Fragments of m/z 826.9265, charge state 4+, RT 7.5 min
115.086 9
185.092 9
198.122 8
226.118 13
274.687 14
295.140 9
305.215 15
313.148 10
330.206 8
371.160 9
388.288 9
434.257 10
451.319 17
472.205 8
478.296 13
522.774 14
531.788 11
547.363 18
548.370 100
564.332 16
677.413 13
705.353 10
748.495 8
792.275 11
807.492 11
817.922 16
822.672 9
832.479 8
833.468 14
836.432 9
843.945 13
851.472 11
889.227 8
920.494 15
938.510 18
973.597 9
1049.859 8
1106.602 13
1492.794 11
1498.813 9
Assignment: [+304.2071]-TASISSSPSEGTPTVGSYGC[+57.0215]TPQSLPK[+304.2071]
Assignment confidence: probable
Formula: C129[13C]14H232N32[15N]4O50S; Calculated monoisotopic mass: 3303.6790 Da; Mass error: -0.6 ppm; Explained intensity: 60%; Backbone bonds with an ion: 8 of 26; Protein: La-related protein 1 (LARP1, Q6PKG0); Precursor neutral mass: 3303.677 Da; Order not shown by the fragments: T1-S3, P8-T21, P22-Q23, S24-L25
Peak identities: 548.370 (y2) | 938.510 (b7) | 451.319 (y1) | 564.332 (b3) | 920.494 (b7-H2O) | 305.215 (whole tag) | 274.687 (y2++) | 833.468 (b6-H2O) | 226.118 (int. PQ) | 478.296 (y6-H2O++) | 677.413 (b4) | 851.472 (b6) | 313.148 (int. PQS) | 185.092 (int. SP) | 295.140 (int. PQS-H2O) | 822.672 (parent-NH3++++) | 973.597 (y6) | 198.122 (int. PQ-CO) | 748.495 (y4) | 472.205 (int. PSEGT)

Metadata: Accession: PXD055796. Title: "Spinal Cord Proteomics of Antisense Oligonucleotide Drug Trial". Origin (species): Homo sapiens. Conditions of this sample: run type: fraction series; material: spinal cord tissue; extract: high-pH reversed-phase peptide fraction; fraction: 86. The sample was digested using trypsin. The fragmentation method was HCD, and the measurements were made on Orbitrap Astral.